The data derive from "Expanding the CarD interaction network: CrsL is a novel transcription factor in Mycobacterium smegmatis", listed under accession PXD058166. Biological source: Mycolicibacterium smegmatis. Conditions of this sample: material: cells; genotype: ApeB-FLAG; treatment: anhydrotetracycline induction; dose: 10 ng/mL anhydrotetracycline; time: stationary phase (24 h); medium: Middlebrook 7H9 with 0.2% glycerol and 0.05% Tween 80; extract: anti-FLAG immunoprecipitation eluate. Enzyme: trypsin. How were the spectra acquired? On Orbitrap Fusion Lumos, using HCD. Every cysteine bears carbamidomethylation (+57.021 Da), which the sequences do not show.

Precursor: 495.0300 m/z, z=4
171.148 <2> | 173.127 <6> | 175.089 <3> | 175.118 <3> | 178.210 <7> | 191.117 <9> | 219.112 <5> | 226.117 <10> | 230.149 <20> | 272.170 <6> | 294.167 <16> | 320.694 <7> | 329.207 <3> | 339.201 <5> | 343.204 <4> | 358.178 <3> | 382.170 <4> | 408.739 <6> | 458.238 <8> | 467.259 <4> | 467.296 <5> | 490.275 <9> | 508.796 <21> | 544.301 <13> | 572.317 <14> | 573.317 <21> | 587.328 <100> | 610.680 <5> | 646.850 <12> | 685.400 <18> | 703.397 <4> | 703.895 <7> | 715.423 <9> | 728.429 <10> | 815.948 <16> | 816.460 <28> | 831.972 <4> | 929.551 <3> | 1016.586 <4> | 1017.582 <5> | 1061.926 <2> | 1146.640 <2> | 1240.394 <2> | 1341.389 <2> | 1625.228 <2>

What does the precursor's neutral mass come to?
It comes to 1976.091 Da, via (m/z − 1.00728) × 4.

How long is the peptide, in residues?
It contains 17 residues.

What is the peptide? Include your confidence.
FAKPQLFESITKPAFPR
Certainty: 99%

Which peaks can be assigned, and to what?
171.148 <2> [none] | 173.127 <6> [none] | 175.089 <3> [none] | 175.118 <3> [y1] | 178.210 <7> [none] | 191.117 <9> [a2] | 219.112 <5> [b2] | 226.117 <10> [internal PQ] | 230.149 <20> [internal TK] | 272.170 <6> [y2] | 294.167 <16> [y5++] | 320.694 <7> [none] | 329.207 <3> [none] | 339.201 <5> [internal PQL] | 343.204 <4> [b6++] | 358.178 <3> [none] | 382.170 <4> [none] | 408.739 <6> [y7++] | 458.238 <8> [none] | 467.259 <4> [none] | 467.296 <5> [internal KPQL] | 490.275 <9> [y4] | 508.796 <21> [y9++] | 544.301 <13> [y14+++] | 572.317 <14> [b5] | 573.317 <21> [y10++] | 587.328 <100> [y5] | 610.680 <5> [y16+++] | 646.850 <12> [y11++] | 685.400 <18> [b6] | 703.397 <4> [y12++] | 703.895 <7> [y12++ isotope] | 715.423 <9> [y6] | 728.429 <10> [none] | 815.948 <16> [y14++] | 816.460 <28> [none] | 831.972 <4> [none] | 929.551 <3> [y8] | 1016.586 <4> [y9] | 1017.582 <5> [y9 isotope] | 1061.926 <2> [none] | 1146.640 <2> [none] | 1240.394 <2> [none] | 1341.389 <2> [none] | 1625.228 <2> [none]

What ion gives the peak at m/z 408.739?
The signal at m/z 408.739 corresponds to y7++, namely the last 7 residues (TKPAFPR), charge 2+.

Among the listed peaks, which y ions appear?
y1, y2, y4, y5, y6, y7, y8, y9, y10, y11, y12, y14 and y16.

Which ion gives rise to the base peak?
The identity of the m/z 587.328 peak is y5: the last 5 residues (PAFPR), charge 1+.